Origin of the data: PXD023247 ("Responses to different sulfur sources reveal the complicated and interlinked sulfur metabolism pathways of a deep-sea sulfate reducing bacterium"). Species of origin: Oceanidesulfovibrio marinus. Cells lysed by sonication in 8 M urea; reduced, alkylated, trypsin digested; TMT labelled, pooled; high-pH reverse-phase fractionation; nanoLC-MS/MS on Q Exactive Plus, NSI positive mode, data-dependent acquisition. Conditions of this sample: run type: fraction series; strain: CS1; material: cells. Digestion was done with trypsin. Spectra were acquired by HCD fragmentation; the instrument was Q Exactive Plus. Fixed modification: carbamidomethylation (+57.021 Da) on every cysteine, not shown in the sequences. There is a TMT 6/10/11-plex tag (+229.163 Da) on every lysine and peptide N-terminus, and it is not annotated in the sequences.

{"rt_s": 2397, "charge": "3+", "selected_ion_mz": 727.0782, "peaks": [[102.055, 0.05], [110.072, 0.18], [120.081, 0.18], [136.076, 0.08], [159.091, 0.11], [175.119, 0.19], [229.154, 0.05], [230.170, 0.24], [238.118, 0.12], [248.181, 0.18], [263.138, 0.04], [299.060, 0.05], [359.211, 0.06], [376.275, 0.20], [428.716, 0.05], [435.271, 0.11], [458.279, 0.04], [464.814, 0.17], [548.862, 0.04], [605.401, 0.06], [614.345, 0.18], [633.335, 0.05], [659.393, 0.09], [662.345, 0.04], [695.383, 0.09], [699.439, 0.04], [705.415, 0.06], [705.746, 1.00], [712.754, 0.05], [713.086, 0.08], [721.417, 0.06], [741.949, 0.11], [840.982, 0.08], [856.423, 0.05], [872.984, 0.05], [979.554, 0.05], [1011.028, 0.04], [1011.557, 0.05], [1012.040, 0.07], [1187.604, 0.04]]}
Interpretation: EVIKPALTGDM[+15.9949]DFIR (confidence 0.99)
Chemical formula: C92[13C]8H165N21[15N]2O28S | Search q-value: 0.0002 | Protein match: TetR family transcriptional regulator (DQK91_18550, A0A6P1ZBK1) | Location: 132-146 | Protein's organism: Oceanidesulfovibrio marinus | Order taken from the database: I3-K4, P5-A6, T8-D10, M11-D12, F13-I14
Marked peaks: Imm-E (102.055), Imm-F (120.081), y1 (175.119), tag ion (230.170), b1 (359.211), y3 (435.271), b2 (458.279), b4++ (464.814), b6++ (548.862), b7++ (605.401), y5-CH4SO (633.335), parent-CH4SO+++ (705.746), b10++ (741.949), b12++ (872.984), y11-CH4SO (1187.604)